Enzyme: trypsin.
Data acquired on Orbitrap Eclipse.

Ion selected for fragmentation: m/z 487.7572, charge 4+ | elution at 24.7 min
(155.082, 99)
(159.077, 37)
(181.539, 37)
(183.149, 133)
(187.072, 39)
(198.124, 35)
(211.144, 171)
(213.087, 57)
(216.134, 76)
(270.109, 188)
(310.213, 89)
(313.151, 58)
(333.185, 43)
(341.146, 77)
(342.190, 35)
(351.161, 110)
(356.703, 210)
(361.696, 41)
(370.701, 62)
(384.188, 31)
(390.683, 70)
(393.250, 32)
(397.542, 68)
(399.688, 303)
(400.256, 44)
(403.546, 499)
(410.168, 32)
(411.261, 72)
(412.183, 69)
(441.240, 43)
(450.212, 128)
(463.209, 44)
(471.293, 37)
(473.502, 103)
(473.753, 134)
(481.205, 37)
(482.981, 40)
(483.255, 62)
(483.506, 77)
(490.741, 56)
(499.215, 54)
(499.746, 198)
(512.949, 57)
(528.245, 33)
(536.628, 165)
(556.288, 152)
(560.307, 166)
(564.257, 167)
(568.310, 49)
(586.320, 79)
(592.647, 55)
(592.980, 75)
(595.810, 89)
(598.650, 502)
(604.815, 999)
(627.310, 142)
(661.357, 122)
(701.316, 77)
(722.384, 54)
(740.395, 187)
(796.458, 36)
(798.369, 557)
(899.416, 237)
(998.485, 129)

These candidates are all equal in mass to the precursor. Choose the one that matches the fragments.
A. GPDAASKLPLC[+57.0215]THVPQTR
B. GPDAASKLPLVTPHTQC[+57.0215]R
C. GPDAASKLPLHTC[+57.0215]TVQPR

Candidate B. Matched b and y ions: 20 for A, 27 for B and 19 for C.

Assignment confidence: near certain, 98%
Identified fragments:
155.08 b2
159.08 internal AS
183.15 internal LP-CO
187.07 internal DA
198.12 internal SK-H2O
211.14 internal LP
213.09 internal PD
216.13 internal SK
270.11 b3
310.21 internal PLV
313.15 a4
341.15 b4
351.16 y5^2
361.70 b8-H2O^2
370.70 b8^2
384.19 a5
390.68 y6-H2O^2
399.69 y6^2
400.26 internal ASKL
403.55 y10^3
411.26 internal PLVT
412.18 b5
441.24 y11^3
450.21 y7^2
463.21 y3
473.50 y17^4
473.75 y17^4 13C
481.21 b6-H2O
483.26 parent-H2O^4
483.51 parent-NH3^4
490.74 y8-H2O^2
499.22 b6
499.75 y8^2
512.95 y13^3
536.63 y14^3
556.29 y9^2
560.31 y15^3
564.26 y4
595.81 y10-H2O^2
598.65 y16^3
604.82 y10^2
627.31 b7
661.36 y11^2
701.32 y5
722.38 b8-H2O
740.40 b8
798.37 y6
899.42 y7
998.49 y8